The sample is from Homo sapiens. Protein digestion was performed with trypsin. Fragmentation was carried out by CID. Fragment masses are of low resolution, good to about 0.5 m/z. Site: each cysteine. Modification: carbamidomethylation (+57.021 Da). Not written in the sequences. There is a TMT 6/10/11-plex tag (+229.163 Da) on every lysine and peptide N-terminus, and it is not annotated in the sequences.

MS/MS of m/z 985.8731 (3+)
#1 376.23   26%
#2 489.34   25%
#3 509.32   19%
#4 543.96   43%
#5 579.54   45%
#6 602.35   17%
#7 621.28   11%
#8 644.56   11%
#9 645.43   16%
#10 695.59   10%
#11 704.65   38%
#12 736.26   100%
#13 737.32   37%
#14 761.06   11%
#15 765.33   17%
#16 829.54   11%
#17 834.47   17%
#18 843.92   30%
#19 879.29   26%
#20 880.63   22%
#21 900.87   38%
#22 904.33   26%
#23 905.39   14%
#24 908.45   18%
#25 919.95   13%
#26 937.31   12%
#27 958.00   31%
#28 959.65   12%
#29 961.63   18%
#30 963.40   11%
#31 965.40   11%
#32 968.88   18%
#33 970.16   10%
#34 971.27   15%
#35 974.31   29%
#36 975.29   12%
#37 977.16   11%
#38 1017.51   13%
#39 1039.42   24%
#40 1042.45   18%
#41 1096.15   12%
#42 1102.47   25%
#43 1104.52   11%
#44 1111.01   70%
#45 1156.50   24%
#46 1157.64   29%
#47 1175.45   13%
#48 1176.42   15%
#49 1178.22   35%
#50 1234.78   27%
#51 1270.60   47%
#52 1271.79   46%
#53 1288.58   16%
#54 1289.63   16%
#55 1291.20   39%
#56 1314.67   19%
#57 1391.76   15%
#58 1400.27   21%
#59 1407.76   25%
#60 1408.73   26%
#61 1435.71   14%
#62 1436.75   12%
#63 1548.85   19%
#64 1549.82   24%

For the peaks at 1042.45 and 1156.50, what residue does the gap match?
The gap equals 114.05 and corresponds to asparagine (N), which has a residue mass of 114.04.

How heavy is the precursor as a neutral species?
A neutral mass of 2954.597 Da follows from (m/z − 1.00728) × 3.

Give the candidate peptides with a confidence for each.
VYEDPALSAIFLHNNYNYILK - confident

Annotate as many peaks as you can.
376.23 y1 | 489.34 y2 | 602.35 y3 | 621.28 b3 | 704.65 y9²⁺ | 736.26 b4 | 737.32 b4 13C | 761.06 y10²⁺ | 765.33 y4 | 834.47 y11²⁺ or b13-H2O²⁺ | 843.92 b13²⁺ | 900.87 b14²⁺ | 904.33 b6 | 905.39 b6 13C | 958.00 b15²⁺ | 970.16 y14²⁺ | 1017.51 b7 or y15-H2O²⁺ | 1039.42 b16²⁺ | 1042.45 y6 | 1096.15 b17²⁺ | 1104.52 b8 | 1111.01 y17²⁺ | 1156.50 y7 | 1175.45 b9 | 1270.60 y8 | 1271.79 y8 13C | 1288.58 b10 | 1289.63 b10 13C | 1314.67 y20²⁺ | 1407.76 y9 | 1408.73 y9 13C | 1435.71 b11 | 1436.75 b11 13C | 1548.85 b12

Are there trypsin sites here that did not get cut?
It has none.

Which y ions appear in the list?
y1, y2, y3, y4, y6, y7, y8, y9, y10, y14, y17 and y20.

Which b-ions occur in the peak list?
b3, b4, b6, b8, b9, b10, b11, b12, b13, b14, b15, b16 and b17.